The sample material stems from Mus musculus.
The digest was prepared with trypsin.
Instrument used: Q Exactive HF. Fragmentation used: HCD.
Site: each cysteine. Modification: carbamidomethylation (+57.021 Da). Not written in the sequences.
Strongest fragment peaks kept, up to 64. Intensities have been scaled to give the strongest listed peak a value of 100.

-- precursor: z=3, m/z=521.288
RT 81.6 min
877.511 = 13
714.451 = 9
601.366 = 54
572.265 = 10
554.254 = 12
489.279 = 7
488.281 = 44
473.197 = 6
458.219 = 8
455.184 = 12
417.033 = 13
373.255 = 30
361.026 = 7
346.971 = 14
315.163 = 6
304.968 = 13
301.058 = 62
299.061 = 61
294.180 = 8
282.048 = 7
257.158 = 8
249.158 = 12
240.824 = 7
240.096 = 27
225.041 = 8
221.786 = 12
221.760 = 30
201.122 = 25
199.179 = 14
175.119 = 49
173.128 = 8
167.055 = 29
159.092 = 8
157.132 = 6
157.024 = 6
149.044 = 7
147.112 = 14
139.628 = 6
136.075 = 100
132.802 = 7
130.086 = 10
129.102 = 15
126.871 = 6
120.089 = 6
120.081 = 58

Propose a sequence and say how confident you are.
EQSQVLYLLDVVR (high, 99%)

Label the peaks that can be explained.
136.08 imm Y, 175.12 y1, 240.10 b2-H2O, 257.16 y2-NH3, 315.16 int SQV, 373.26 y3, 455.18 b4-H2O, 473.20 b4, 488.28 y4, 554.25 b5-H2O, 572.27 b5, 601.37 y5, 714.45 y6, 877.51 y7

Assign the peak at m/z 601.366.
m/z 601.366 = y5; the last 5 residues (LDVVR), charge 1+.

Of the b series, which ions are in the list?
b4 and b5.

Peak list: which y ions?
y1, y3, y4, y5, y6 and y7.